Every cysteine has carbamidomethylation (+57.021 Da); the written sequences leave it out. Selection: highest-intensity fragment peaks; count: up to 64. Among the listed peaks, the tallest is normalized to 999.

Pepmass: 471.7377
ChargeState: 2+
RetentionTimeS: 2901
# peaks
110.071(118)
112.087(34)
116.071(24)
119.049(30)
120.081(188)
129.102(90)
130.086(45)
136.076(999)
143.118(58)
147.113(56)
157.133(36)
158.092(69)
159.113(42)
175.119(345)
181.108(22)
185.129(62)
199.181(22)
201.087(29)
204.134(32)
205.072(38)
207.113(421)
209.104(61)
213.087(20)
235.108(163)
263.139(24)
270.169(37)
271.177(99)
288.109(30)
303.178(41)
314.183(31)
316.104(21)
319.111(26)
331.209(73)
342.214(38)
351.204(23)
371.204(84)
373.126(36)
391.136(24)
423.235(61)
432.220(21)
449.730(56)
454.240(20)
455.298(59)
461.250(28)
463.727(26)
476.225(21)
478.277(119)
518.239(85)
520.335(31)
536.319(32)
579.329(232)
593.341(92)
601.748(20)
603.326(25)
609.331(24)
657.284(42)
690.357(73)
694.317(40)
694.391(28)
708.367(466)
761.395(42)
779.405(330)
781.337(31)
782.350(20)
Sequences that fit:
1. YAETFGVR (99%)
PTMs: none
Error: +0.2 ppm
Explained intensity: 65%
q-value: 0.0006
Source protein: UPF0173 metal-dependent hydrolase GQ588_09280 (GQ588_09280, A0A857DJY8)
Protein's organism: Dehalobacter restrictus
Neutral mass: 941.461 Da
Order not fixed by the main ion series: G6-V7
Annotation: 175.119 y1 | 331.209 y3 | 478.277 y4 | 579.329 y5 | 708.367 y6 | 779.405 y7 | 235.108 b2 | 158.092 y1-NH3 | 314.183 y3-NH3 | 461.250 y4-NH3 | 690.357 y6-H2O | 761.395 y7-H2O | 207.113 a2 | 201.087 int. AE | 112.087 R-NH3 immonium | 120.081 F immonium | 136.076 Y immonium

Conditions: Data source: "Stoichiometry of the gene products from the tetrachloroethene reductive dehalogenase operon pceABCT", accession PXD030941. Sample origin: Dehalobacter restrictus. Proteolysis was carried out with trypsin. Measured on Orbitrap Exploris 480 (HCD).